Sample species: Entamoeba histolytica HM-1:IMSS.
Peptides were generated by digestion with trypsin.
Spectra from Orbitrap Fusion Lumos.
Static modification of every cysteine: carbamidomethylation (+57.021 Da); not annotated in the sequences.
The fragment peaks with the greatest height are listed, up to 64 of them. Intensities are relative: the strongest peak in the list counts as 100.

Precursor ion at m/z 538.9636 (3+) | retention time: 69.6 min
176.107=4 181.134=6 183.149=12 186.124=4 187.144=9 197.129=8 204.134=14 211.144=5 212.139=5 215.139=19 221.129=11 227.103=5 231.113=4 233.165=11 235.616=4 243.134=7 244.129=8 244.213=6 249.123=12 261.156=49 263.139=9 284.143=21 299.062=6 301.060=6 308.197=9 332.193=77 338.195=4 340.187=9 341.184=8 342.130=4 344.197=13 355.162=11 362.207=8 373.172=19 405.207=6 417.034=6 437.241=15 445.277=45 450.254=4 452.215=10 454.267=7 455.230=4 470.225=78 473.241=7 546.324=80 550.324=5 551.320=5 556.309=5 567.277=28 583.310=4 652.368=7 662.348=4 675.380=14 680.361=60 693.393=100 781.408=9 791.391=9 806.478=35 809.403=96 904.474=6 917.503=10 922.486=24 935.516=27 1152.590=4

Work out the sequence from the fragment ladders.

A precursor at m/z 538.9636 with charge 3+ means a neutral mass of 1613.869 Da.

With water plus a proton (19.018) as the starting point, the y ladder from the C-terminus reads:
y2 204.134: +185.116 = maybe G + K; order not shown
y3 261.156: +57.022 = G
y4 332.193: +71.037 = A
y5 445.277: +113.084 = L/I
y6 546.324: +101.047 = T
y7 693.393: +147.069 = F
y8 806.478: +113.085 = L/I
y9 935.516: +129.038 = E
Between the last y ion and the whole peptide (MH+): 679.36 = a gap, left open

Take a proton (1.007) as the start and read the b series from the N-terminus:
b2 244.129: +243.122 = maybe D + K, or R + S; order not shown
b3 373.172: +129.043 = E
b4 470.225: +97.053 = P
b5 567.277: +97.052 = P
b6 680.361: +113.084 = L/I
b7 809.403: +129.042 = E
b8 922.486: +113.083 = L/I

Combined: {243.122}EPPLELFTLAG{185.116}. These steps give only the mass of each gap. Mass does not tell L from I, so L stands for either.

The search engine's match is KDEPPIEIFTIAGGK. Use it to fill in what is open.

243.122 = KD (calculated 243.122)
185.116 = GK (calculated 185.116)
Calculated mass 1613.866 Da; observed 1613.869 Da.

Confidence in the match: firm, 99%
Peak labels:
internal PI-CO 183.149
y2-H2O 186.124
internal TI-CO 187.144
internal TI-H2O 197.129
y2 204.134
internal PI 211.144
internal TI 215.139
internal FT-CO 221.129
b2-NH3 227.103
internal FT-H2O 231.113
b4++ 235.616
internal IE 243.134
b2 244.129
internal FT 249.123
y3 261.156
b5++ 284.143
internal PPI 308.197
y4 332.193
y7-H2O++ 338.195
internal PIE 340.187
internal DEP 342.130
internal IFT-H2O 344.197
b3-H2O 355.162
internal IFT 362.207
b3 373.172
b7++ 405.207
internal EPPI 437.241
y5 445.277
b4-H2O 452.215
b4 470.225
y6 546.324
internal PPIEI 550.324
b5 567.277
a6 652.368
b6-H2O 662.348
y7-H2O 675.380
b6 680.361
y7 693.393
a7 781.408
b7-H2O 791.391
y8 806.478
b7 809.403
b8-H2O 904.474
y9-H2O 917.503
b8 922.486
y9 935.516
b10-H2O 1152.590